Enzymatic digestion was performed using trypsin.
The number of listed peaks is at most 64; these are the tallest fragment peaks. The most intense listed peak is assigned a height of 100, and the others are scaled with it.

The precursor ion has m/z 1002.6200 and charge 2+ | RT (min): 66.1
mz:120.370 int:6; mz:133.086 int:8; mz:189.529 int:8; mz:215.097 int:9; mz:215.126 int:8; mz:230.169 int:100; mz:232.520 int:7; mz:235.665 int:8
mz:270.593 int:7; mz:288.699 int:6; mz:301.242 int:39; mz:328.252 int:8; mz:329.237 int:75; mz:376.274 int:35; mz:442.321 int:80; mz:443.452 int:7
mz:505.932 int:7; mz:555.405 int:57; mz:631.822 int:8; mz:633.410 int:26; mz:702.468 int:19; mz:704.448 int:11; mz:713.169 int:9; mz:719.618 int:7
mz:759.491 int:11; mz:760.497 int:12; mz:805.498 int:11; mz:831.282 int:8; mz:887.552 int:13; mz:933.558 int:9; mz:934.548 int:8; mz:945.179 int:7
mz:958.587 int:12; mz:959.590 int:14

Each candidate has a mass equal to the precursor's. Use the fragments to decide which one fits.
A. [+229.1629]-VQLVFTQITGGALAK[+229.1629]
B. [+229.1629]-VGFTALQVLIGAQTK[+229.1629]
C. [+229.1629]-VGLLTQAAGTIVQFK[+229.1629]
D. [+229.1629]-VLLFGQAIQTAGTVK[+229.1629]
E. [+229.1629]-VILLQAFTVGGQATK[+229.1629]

Final answer: D, [+229.1629]-VLLFGQAIQTAGTVK[+229.1629]. Ion matches (b and y): 3 for A, 3 for B, 2 for C, 12 for D and 4 for E.

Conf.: firm, 99%
Ion assignments: cleaved tag (230.169) | a1 (301.242) | b1 (329.237) | y1 (376.274) | b2 (442.321) | b3 (555.405) | y4 (633.410) | b4 (702.468) | y5 (704.448) | b5 (759.491) | y6 (805.498) | b6 (887.552) | y7 (933.558) | b7 (958.587) | b7 isotope (959.590)